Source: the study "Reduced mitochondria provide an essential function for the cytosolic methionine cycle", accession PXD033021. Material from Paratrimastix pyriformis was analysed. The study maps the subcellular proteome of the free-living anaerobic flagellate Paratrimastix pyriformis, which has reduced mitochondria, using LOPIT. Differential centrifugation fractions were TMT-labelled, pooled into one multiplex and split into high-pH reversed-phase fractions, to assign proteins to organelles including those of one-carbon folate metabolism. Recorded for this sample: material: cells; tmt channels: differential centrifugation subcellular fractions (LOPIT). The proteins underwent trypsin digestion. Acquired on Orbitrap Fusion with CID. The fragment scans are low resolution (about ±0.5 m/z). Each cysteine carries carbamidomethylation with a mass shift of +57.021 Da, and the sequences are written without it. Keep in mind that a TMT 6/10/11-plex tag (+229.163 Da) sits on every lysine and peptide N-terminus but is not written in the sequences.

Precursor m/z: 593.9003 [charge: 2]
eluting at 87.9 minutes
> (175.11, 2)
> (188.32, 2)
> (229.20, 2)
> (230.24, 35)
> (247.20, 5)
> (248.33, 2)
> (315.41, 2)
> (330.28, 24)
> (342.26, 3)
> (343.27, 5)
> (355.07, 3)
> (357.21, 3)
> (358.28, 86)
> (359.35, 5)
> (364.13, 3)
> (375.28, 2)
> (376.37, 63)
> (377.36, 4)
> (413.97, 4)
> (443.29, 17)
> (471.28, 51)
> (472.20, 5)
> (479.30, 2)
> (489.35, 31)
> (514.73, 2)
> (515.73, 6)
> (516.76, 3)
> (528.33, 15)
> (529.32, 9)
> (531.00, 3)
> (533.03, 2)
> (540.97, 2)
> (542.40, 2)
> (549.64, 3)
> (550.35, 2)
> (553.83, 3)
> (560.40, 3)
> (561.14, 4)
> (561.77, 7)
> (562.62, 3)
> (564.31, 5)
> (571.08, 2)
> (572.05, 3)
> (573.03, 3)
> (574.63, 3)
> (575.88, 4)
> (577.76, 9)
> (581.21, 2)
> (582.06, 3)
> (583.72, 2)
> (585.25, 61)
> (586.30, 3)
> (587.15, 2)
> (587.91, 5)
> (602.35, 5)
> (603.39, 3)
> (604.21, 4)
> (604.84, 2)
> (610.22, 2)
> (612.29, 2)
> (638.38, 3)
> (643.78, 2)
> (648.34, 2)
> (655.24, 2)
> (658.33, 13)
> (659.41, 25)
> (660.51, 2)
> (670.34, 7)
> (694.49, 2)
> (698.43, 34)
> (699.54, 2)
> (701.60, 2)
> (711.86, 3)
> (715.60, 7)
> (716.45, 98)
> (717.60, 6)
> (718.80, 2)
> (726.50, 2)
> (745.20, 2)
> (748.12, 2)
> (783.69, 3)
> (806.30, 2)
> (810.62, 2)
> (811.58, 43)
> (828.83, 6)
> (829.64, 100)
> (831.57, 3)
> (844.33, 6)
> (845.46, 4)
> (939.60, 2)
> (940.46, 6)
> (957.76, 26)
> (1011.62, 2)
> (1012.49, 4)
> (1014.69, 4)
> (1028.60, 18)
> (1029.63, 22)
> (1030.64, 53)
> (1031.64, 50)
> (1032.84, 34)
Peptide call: QIGGLIK
Confidence in the match: very high, 99%
Mods: only the fixed ones | Chemical formula: C49[13C]8H101N11[15N]2O13 | Intensity explained: 53% | Bonds covered: 6 of 6 | From protein: DnaJ subfamily C member 7 (PAPYR_2266, A0ABQ8UT24) | Location: 1346-1352 | Observed mass: 1185.786 Da
Assigned peaks:
mz,ion
376.37,y1 +K
489.35,y2 +I
602.35,y3 +L
659.41,y4 +G
716.45,y5 +G
829.64,y6 +I
471.28,b2 +QI
528.33,b3 +G
698.43,b5 +GL
811.58,b6 +I
330.28,a1
443.29,a2
358.28,b1 or y1-H2O
377.36,y1 13C
472.20,b2 13C
603.39,y3 13C
660.51,y4 13C
717.60,y5 13C